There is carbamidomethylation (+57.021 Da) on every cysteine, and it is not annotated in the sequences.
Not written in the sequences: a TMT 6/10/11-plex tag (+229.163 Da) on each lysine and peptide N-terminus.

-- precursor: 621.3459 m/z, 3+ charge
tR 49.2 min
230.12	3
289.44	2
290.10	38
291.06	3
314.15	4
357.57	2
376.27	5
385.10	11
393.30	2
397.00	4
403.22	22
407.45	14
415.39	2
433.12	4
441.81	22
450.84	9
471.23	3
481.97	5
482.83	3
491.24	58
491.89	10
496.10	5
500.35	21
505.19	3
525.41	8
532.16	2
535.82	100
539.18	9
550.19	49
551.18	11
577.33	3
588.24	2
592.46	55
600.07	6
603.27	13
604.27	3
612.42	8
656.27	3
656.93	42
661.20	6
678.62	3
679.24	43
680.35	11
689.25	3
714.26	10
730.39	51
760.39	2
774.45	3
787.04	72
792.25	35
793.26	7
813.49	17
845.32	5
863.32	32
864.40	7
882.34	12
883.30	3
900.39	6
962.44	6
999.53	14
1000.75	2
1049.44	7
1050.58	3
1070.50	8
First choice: QLENVSVALEFLDR [99%]
Mods: only the fixed ones
Elemental formula: C80[13C]4H137N20[15N]O26
Monoisotopic mass: 1861.0148 Da
Observed mass: 1861.016 Da
Stretches of unproven order: Q1-L2, E3-N4, D13-R14
Labelled peaks:
290.10	y2
385.10	y3-H2O
403.22	y3
407.45	b5(2+)
450.84	b6(2+)
471.23	b2
481.97	y8(2+)
491.24	b7-H2O(2+)
500.35	b7(2+)
525.41	y9(2+)
532.16	y4-H2O
535.82	b8(2+)
550.19	y4
551.18	y4 isotope
592.46	b9(2+)
656.93	b10(2+)
661.20	y5-H2O
679.24	y5
680.35	y5 isotope
714.26	b4
730.39	b11(2+)
787.04	b12(2+)
792.25	y6
793.26	y6 isotope
813.49	b5
863.32	y7
864.40	y7 isotope
882.34	b6-H2O
900.39	b6
962.44	y8
999.53	b7
1049.44	y9
1050.58	y9 isotope
1070.50	b8

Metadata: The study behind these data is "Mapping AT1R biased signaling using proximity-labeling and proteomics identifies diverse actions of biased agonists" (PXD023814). Species: Homo sapiens. Sample conditions: material: cells (streptavidin-enriched proximity-labeled proteins); genotype: doxycycline-inducible AT1R-APEX overexpression; extract: biotin-streptavidin enrichment; method: TMT multiplexed labeling, Orbitrap. Proteins were subjected to digestion with trypsin. Fragmented using CID. The fragment scans are low resolution (about ±0.5 m/z).